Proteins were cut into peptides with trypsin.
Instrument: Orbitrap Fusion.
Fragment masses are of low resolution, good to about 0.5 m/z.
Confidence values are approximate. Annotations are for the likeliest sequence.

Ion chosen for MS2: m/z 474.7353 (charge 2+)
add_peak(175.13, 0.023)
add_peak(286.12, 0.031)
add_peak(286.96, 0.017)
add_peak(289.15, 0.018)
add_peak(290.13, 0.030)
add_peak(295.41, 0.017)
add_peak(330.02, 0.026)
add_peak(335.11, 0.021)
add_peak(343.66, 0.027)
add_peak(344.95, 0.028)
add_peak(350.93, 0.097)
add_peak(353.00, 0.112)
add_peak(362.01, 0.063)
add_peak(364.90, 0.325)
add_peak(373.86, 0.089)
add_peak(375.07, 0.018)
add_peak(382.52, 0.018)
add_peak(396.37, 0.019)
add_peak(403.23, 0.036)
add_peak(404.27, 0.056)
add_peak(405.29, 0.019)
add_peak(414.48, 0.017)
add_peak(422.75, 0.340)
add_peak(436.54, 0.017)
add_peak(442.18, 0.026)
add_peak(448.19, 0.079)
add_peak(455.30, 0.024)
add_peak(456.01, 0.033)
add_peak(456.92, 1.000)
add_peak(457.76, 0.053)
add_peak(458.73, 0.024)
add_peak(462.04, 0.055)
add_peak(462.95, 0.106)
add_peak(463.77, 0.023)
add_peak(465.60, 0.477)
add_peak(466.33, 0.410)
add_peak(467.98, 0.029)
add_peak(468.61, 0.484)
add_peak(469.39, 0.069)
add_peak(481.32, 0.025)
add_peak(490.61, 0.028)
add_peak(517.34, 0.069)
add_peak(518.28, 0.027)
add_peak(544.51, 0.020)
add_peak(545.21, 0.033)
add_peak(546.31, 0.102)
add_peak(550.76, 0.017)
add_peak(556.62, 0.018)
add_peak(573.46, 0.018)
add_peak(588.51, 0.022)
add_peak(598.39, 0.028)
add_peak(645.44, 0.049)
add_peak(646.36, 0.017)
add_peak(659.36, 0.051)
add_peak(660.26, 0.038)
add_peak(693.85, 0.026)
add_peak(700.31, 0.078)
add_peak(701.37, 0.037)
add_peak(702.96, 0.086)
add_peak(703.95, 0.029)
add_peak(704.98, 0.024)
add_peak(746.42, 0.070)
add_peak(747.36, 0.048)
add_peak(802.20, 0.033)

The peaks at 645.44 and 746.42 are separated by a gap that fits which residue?
Observed difference: 100.98. Matching residue: threonine (T). Residue mass: 101.05.

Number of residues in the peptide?
Length: 9 residues.

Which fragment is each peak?
- 404.27: y4
- 645.44: y6 +QL
- 746.42: y7 +T
- 373.86: y7++
- 545.21: b5
- 364.90: y7-H2O++
- 286.12: b3-H2O
- 175.13: a2
- 465.60: p-H2O++
- 405.29: y4 13C
- 646.36: y6 13C

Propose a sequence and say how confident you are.
DSTQLDAAK, 0.99

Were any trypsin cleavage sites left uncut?
None.

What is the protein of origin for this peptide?
Molybdate ABC transporter substrate-binding protein (modA, A0ABT5UMA7), residues 235 to 243; number of other genes with the same peptide: 1.

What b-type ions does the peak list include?
b5.

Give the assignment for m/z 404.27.
m/z 404.27 is identified as y4, representing the last 4 residues (DAAK), charge 1+.